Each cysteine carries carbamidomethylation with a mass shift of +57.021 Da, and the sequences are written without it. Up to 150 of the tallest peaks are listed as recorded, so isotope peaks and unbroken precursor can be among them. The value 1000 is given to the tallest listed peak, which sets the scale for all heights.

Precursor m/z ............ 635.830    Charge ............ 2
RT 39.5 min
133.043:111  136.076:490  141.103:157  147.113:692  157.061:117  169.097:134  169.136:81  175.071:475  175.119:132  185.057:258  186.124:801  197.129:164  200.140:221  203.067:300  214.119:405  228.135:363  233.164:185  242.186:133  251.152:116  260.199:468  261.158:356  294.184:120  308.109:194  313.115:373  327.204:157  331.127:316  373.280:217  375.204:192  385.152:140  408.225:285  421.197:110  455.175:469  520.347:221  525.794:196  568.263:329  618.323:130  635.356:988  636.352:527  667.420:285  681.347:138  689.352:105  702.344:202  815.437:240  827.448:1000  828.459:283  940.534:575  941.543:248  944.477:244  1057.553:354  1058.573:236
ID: DSQICFFILK
Match probability: 0.99
Modified residues: only the fixed ones; Monoisotopic mass: 1269.6427 Da; Explained intensity: 43%; Backbone bonds with an ion: 8 of 9; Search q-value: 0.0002; Observed mass: 1269.645 Da; Order not fixed by the main ion series: D1-S2
Labelled peaks: {"133.043": "Imm-C(cam)", "147.113": "y1", "175.071": "a2", "185.057": "b2-H2O", "203.067": "b2", "242.186": "y2-H2O", "260.199": "y2", "313.115": "b3-H2O", "331.127": "b3", "373.280": "y3", "455.175": "internal CFF", "520.347": "y4", "568.263": "internal ICFF", "667.420": "y5", "827.448": "y6", "940.534": "y7", "941.543": "y7 M+1"}

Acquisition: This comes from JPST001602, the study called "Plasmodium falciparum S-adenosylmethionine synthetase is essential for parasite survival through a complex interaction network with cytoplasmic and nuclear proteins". Conditions of this sample: organism: Plasmodium falciparum; strain: NF54; extract: streptavidin pull-down of biotinylated proteins; method: nanoLC-MS/MS Orbitrap Exploris 480 DDA positive mode. Digestion was done with trypsin. For these spectra the fragmentation method was HCD.